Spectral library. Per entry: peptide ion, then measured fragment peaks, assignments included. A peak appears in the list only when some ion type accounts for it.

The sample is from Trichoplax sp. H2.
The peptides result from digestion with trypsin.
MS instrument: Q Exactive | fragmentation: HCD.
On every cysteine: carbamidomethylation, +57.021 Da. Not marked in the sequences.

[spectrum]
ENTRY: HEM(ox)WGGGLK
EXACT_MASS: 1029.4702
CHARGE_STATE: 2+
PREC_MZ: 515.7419
mass/charge | relative abundance | assignment
---: | ---: | ---:
84.045 | 2 | immonium E-18
84.081 | 51 | immonium K-17
86.097 | 57 | immonium L/I
102.055 | 3 | immonium E
110.071 | 100 | immonium H
129.102 | 54 | y1-18
130.086 | 28 | y1-17
147.113 | 42 | y1
159.091 | 3 | immonium W
228.134 | 8 | GGL internal
239.113 | 15 | a2
242.186 | 2 | y2-18
249.098 | 8 | b2-18
260.196 | 3 | y2
267.108 | 31 | b2
374.237 | 3 | y4
431.259 | 6 | y5
483.742 | 57 | p-64^2+
506.732 | 6 | p-18^2+
617.339 | 7 | y6
700.374 | 19 | y7-64
764.372 | 8 | y7
771.283 | 7 | b7
820.369 | 3 | b8-64
829.419 | 17 | y8-64
884.375 | 3 | b8
893.414 | 6 | y8
How sure: firm

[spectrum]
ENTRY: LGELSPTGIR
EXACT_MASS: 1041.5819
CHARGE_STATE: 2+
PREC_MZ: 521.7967
mass/charge | relative abundance | assignment
---: | ---: | ---:
74.061 | 2 | immonium T
84.045 | 3 | immonium E-18
86.097 | 100 | immonium L/I
102.055 | 7 | immonium E
143.117 | 7 | a2
171.112 | 14 | b2
175.119 | 9 | y1
300.155 | 11 | b3
387.187 | 2 | GELS internal
446.271 | 1 | y4
543.325 | 13 | y5
630.357 | 15 | y6
743.446 | 7 | y7
872.477 | 5 | y8
929.501 | 5 | y9
How sure: firm

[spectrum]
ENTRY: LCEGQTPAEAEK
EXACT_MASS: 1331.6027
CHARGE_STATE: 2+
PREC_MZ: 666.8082
mass/charge | relative abundance | assignment
---: | ---: | ---:
102.055 | 11 | immonium E
129.102 | 60 | y1-18
130.086 | 11 | y1-17
133.043 | 9 | immonium C(cam)
147.113 | 31 | y1
246.127 | 30 | a2
258.145 | 7 | y2-18
262.084 | 10 | CE-28 internal
274.121 | 100 | b2
276.154 | 8 | y2
290.080 | 32 | CE internal
347.102 | 11 | CEG internal
347.191 | 9 | y3
403.165 | 11 | b3
476.237 | 8 | y4
571.221 | 7 | b5-17
601.259 | 8 | y11-18^2+
644.327 | 65 | y6
745.376 | 44 | y7
930.449 | 78 | y9
1041.482 | 11 | y10-18
1059.495 | 61 | y10
How sure: firm

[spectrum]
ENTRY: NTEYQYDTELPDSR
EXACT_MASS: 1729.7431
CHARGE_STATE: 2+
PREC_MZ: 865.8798
mass/charge | relative abundance | assignment
---: | ---: | ---:
136.075 | 23 | immonium Y
175.118 | 19 | y1
188.103 | 10 | a2
198.087 | 31 | b2-18
199.070 | 11 | b2-17
216.098 | 100 | b2
231.097 | 6 | TE internal
262.150 | 98 | y2
292.129 | 8 | YQ internal
293.110 | 5 | EY internal
327.129 | 30 | b3-18
345.141 | 35 | b3
474.229 | 73 | y4
508.204 | 6 | b4
587.312 | 33 | y5
716.360 | 6 | y6
817.405 | 44 | y7
932.427 | 39 | y8
1095.492 | 43 | y9
1223.538 | 6 | y10
1224.548 | 9 | y10 isotope
1386.618 | 20 | y11
How sure: firm

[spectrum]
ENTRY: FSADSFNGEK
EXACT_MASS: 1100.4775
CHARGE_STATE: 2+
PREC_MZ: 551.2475
mass/charge | relative abundance | assignment
---: | ---: | ---:
84.045 | 11 | immonium E-18
84.081 | 27 | immonium K-17
87.056 | 5 | immonium N
88.040 | 8 | immonium D
101.108 | 2 | immonium K
102.055 | 3 | immonium E
120.081 | 100 | immonium F
129.102 | 38 | y1-18
130.087 | 13 | y1-17
147.113 | 27 | y1
207.112 | 26 | a2
217.098 | 11 | b2-18
235.106 | 10 | b2
288.134 | 6 | b3-18
447.214 | 2 | y4
594.291 | 2 | y5
681.315 | 7 | y6
796.341 | 6 | y7
867.380 | 12 | y8
954.420 | 7 | y9
How sure: firm

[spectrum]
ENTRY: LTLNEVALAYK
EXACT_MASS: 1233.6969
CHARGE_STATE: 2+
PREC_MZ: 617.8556
mass/charge | relative abundance | assignment
---: | ---: | ---:
86.097 | 100 | immonium L/I
87.056 | 2 | immonium N
102.055 | 3 | immonium E
129.102 | 18 | y1-18
130.086 | 7 | y1-17
136.076 | 32 | immonium Y
147.113 | 10 | y1
185.127 | 2 | AL internal
187.144 | 26 | a2
197.128 | 12 | b2-18
200.139 | 3 | LN-28 internal
201.123 | 8 | EV-28 internal
215.138 | 22 | b2
228.134 | 9 | LN internal
229.117 | 2 | EV internal
310.174 | 5 | y2
310.210 | 3 | b3-18
357.176 | 3 | LNE internal
381.210 | 8 | y3
494.296 | 5 | y4
565.331 | 6 | y5
664.397 | 8 | y6
793.439 | 7 | y7
907.487 | 14 | y8
1020.566 | 8 | y9
How sure: firm